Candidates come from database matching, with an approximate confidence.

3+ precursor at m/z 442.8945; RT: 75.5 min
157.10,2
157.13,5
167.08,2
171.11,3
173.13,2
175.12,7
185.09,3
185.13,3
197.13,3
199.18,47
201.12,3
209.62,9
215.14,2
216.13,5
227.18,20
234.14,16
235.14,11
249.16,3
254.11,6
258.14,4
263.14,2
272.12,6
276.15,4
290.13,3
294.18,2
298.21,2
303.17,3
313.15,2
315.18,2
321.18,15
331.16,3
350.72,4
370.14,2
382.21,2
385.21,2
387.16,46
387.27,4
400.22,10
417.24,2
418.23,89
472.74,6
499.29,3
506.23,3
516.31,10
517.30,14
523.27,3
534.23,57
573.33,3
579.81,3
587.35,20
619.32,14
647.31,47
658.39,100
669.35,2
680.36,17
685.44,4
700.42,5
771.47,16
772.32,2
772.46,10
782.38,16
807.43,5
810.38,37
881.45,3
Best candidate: RDDFLYVPSSK (confident, 99%)
Modifications: none | Calculated mass: 1325.6616 Da | Precursor mass error: +0.1 ppm | Explained intensity: 58% | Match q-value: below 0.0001 | Protein match: Small ribosomal subunit protein uS8 (rpsH, O67566) | Position in protein: 21-31 | Neutral mass: 1325.662 Da | Stretches of unproven order: R1-D3, S10-K11
Assigned peaks: 157.10 -> internal-PS-CO; 167.08 -> internal-PS-H2O; 185.09 -> internal-PS; 197.13 -> internal-VP; 209.62 -> y4 2+; 216.13 -> y2-H2O; 234.14 -> y2; 235.14 -> internal-YV-CO; 254.11 -> internal-PSS-H2O; 263.14 -> internal-YV; 272.12 -> internal-PSS; 303.17 -> y3-H2O; 321.18 -> y3; 370.14 -> b3-NH3; 387.16 -> b3; 400.22 -> y4-H2O; 418.23 -> y4; 499.29 -> y5-H2O; 506.23 -> a4; 517.30 -> y5; 534.23 -> b4; 619.32 -> a5; 647.31 -> b5; 680.36 -> y6; 782.38 -> a6; 810.38 -> b6

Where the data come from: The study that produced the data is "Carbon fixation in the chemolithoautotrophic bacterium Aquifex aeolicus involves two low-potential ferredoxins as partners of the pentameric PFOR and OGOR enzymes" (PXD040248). Organism: Aquifex aeolicus. Experimental condition: strain: VF5; material: cells; medium: SME mineral medium with thiosulfate under H2/CO2; time: late exponential phase; extract: total protein extract (5% SDS), S-Trap digestion. Protease used: trypsin. Instrument: Q Exactive; fragmentation: HCD.